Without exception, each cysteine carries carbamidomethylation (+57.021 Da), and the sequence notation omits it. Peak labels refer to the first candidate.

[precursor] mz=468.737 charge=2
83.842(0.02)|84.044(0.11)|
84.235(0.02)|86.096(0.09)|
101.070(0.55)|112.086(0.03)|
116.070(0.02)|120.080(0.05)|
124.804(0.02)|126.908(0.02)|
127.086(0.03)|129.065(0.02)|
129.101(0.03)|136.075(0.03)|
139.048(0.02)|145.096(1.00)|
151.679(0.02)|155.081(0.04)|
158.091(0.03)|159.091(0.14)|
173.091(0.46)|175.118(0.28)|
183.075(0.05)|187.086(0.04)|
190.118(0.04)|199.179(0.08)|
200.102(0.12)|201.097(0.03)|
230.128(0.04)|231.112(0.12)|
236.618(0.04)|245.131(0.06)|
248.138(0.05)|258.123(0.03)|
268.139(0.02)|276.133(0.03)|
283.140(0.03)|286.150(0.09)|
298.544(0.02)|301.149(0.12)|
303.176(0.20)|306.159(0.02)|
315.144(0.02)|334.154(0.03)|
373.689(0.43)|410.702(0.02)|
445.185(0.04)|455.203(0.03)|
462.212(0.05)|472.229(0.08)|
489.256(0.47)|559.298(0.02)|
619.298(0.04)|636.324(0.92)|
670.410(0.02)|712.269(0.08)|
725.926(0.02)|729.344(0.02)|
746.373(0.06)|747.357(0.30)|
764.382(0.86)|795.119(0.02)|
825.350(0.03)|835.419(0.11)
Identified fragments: 175.118 -> y(1)+, 303.176 -> y(2)+, 489.256 -> y(3)+, 636.324 -> y(4)+, 764.382 -> y(5)+, 835.419 -> y(6)+, 173.091 -> b(2)+, 301.149 -> b(3)+, 158.091 -> y(1)-NH3+, 286.150 -> y(2)-NH3+, 472.229 -> y(3)-NH3+, 619.298 -> y(4)-NH3+, 747.357 -> y(5)-NH3+, 155.081 -> b(2)-H2O+, 283.140 -> b(3)-H2O+, 145.096 -> a(2)+, 200.102 -> int AQ, 248.138 -> int QF-CO, 276.133 -> int QF, 306.159 -> int FW-CO, 315.144 -> int WQ, 334.154 -> int FW, 462.212 -> int QFW, 84.044 -> immonium Q-NH3, 101.070 -> immonium Q, 112.086 -> immonium R-NH3, 120.080 -> immonium F, 159.091 -> immonium W
Leading candidate: TAQFWQR 99%
Modified residues: none; Chemical formula: C43H61N13O11; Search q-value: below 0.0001; Stretches of unproven order: none

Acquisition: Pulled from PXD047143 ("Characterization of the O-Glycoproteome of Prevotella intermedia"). The sample was prepared from Prevotella intermedia ATCC 25611 = DSM 20706. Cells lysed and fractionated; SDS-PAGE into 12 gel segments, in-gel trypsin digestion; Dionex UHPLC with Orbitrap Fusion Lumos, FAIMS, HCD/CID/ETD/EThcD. Sample conditions: strain: ATCC 25611. Proteolysis was carried out with trypsin. The mass spectrometer was Orbitrap Fusion Lumos.